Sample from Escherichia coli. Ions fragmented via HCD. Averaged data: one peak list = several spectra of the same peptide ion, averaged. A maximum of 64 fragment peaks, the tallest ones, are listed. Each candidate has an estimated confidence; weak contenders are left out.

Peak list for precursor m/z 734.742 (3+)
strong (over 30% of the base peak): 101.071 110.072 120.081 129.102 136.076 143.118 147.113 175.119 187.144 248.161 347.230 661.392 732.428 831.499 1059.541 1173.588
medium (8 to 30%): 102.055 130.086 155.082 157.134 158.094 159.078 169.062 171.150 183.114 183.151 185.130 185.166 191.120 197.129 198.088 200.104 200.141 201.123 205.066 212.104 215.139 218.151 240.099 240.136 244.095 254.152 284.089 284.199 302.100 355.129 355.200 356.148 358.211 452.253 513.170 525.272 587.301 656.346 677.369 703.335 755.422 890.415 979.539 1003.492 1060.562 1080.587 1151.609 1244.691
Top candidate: AVINPGVTIGDNVVVASGAVVTK with a sodium ion in place of a proton (+21.982 Da); the site is not settled 90%
Source protein: Maltose O-acetyltransferase (maa, P77791)
Marked peaks:
147.113 → y1
248.161 → y2
347.230 → y3
661.392 → y7
732.428 → y8
831.499 → y9
284.199 → b3
1059.541 → b11
1173.588 → b12
129.102 → y1-H2O
130.086 → y1-NH3
215.139 → y4-NH3++
358.211 → y8-NH3++
143.118 → a2
254.152 → internal PGV
355.200 → internal PGVT